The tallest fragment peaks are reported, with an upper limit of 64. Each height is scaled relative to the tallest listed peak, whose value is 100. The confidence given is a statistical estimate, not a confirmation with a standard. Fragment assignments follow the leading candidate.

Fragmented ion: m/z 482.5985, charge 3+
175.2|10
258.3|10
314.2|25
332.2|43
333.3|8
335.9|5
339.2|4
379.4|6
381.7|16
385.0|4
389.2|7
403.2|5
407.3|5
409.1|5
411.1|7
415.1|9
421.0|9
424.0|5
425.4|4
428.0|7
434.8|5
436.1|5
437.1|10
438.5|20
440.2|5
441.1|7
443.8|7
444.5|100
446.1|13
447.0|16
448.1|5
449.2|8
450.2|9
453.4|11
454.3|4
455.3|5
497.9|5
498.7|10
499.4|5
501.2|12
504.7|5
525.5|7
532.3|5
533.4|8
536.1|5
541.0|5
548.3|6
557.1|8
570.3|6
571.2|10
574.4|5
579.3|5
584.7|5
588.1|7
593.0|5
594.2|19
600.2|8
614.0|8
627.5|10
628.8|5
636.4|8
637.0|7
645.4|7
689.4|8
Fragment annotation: 175.2 [y_1 +R]; 258.3 [y_4²⁺ +ALR]; 415.1 [y_7²⁺ +AIE]; 501.2 [y_9²⁺ +AT]; 689.4 [b_7]; 636.4 [b_12²⁺]; 314.2 [y_2-NH3]; 444.5 [y_3 or y_12³⁺]; 627.5 [b_12-H2O²⁺ or y_5-NH3]
Sequences that fit:
- DSSRATAIEALRR (99%)
PTMs: none | Calculated monoisotopic mass: 1444.7746 Da | Bonds covered: 5 of 12 | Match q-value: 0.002 | Specificity: one end was not made by the enzyme | Residues whose order the peaks leave open: D1-R4, A5-T6, I8-E9, A10-R12

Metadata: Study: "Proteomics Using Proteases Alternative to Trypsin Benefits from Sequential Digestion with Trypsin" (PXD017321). The sample is from Schizosaccharomyces pombe OY26. Sample details: strain: oy26; material: whole cell lysate; extract: in-gel digest with AspN. The proteins were cleaved with Asp-N. MS2 spectra: CID, acquired on LTQ Orbitrap Elite. Fragments were measured at unit resolution, so match them within 0.5 m/z.